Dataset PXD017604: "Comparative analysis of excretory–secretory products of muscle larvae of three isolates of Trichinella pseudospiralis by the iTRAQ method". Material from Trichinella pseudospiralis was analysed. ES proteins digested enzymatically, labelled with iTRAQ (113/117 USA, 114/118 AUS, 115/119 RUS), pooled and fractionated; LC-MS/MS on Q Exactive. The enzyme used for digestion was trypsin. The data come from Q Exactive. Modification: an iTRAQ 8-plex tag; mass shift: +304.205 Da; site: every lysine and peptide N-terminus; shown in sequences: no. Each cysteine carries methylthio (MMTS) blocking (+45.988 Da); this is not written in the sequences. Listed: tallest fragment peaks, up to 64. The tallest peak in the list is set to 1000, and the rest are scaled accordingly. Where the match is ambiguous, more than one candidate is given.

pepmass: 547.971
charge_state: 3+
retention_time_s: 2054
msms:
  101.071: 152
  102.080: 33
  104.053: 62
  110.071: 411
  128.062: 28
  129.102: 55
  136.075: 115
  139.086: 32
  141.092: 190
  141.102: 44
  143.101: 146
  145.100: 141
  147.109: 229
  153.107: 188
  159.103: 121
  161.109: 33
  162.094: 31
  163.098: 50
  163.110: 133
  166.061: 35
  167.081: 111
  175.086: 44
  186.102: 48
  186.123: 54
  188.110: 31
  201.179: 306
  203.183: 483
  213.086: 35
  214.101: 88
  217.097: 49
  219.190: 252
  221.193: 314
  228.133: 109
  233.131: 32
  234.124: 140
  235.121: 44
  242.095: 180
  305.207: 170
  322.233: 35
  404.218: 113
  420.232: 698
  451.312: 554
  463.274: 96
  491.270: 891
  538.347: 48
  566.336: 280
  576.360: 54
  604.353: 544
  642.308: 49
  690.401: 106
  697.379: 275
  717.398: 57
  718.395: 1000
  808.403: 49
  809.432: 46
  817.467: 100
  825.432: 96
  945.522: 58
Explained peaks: 101.07 = immonium Q | 104.05 = immonium M | 228.13 = int. LN | 305.21 = intact tag | 404.22 = y4-H2O^2 | 420.23 = b1 | 451.31 = y1 | 463.27 = a2 | 491.27 = b2 | 566.34 = y2 | 576.36 = a3 | 604.35 = b3 | 690.40 = a4 | 697.38 = y3 | 718.40 = b4 | 808.40 = y4-NH3 | 817.47 = b5 | 825.43 = y4 | 945.52 = b6
Peptide call: DALNVQMDK (near certain)
Matched intensity: 55%; Bonds covered: 8 of 8; Measured neutral mass: 1640.891 Da; Residues whose order the peaks leave open: none